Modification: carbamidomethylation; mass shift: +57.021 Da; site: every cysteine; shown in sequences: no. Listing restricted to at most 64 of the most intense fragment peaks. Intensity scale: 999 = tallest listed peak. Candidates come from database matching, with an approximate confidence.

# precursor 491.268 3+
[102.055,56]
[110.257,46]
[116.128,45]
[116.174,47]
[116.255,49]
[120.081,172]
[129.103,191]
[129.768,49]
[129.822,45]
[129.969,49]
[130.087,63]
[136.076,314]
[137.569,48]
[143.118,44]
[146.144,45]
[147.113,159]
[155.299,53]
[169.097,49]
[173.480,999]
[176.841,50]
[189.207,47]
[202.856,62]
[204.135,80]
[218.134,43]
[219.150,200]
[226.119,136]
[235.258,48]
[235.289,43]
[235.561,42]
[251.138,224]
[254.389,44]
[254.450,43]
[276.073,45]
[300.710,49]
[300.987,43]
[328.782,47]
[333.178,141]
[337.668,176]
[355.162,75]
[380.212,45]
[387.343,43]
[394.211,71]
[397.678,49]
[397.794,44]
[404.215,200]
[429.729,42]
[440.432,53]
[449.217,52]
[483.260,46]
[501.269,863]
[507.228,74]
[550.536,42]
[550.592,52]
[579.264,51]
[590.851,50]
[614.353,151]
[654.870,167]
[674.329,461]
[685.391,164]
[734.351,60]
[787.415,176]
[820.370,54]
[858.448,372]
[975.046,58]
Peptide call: YERPQIALPAGEK
Confidence: confident
Also possible: -
Modifications: none; Chemical formula: C66H106N18O20; Source protein: Cytochrome c family protein (DVU_1288, Q72CJ5); Protein's organism: Nitratidesulfovibrio vulgaris; Neutral mass: 1470.782 Da
Assigned peaks: 102.055 immonium E, 129.103 y1-H2O, 130.087 y1-NH3, 136.076 immonium Y, 147.113 y1, 169.097 internal-PA, 226.119 internal-PQ, 251.138 y5 2+, 333.178 y3, 337.668 b5 2+, 355.162 internal-PAGE, 394.211 b6 2+, 404.215 y4, 429.729 b7 2+, 449.217 b3, 483.260 y5-H2O, 501.269 y5, 614.353 y6, 654.870 y12 2+, 674.329 b5, 685.391 y7, 787.415 b6, 858.448 b7

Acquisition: The sample was obtained from Nitratidesulfovibrio vulgaris str. Hildenborough. Recorded for this sample: strain: Hildenborough DSM 644; material: whole cell pellet; treatment: no sulfamethoxazole; dose: 0 µM; medium: hydrogen, acetate, sulfate; time: day 31, late stationary phase; extract: tryptic digest of crude extract. The digestion used trypsin. Acquired on Orbitrap Fusion with HCD.